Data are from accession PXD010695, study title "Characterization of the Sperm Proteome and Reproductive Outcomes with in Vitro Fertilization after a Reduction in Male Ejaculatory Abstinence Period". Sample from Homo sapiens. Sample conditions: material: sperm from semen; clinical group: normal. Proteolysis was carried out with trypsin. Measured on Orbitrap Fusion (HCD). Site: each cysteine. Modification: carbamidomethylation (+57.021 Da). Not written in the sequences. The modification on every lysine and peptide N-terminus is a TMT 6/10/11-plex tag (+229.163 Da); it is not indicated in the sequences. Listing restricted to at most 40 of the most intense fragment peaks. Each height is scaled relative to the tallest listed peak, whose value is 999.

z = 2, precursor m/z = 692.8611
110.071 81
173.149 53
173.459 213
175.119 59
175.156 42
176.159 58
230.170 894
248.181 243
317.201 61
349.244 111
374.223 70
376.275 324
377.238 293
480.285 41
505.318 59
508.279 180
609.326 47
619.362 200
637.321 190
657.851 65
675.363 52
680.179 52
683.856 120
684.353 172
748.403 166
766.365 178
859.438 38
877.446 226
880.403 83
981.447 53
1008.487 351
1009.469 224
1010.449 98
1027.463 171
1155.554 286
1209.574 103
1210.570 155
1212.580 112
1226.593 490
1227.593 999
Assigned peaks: 376.275 = y1+; 505.318 = y2+; 619.362 = y3+; 748.403 = y4+; 877.446 = y5+; 1008.487 = y6+; 377.238 = b1+; 508.279 = b2+; 637.321 = b3+; 766.365 = b4+; 880.403 = b5+; 859.438 = y5-H2O+; 349.244 = a1+; 480.285 = a2+; 609.326 = a3+; 683.856 = precursor-H2O++; 684.353 = precursor-NH3++; 230.170 = cleaved tag
Candidate: FMEENEK (confidence 99%)
Modifications: only the fixed ones; Error: -2.4 ppm; Intensity explained: 50%; Cleavages seen: 6 of 6; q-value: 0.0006; Source protein: B-cell receptor-associated protein 29 (BCAP29, Q9UHQ4); Position in protein: 151-157; Species: Homo sapiens; Precursor neutral mass: 1383.708 Da; Stretches of unproven order: none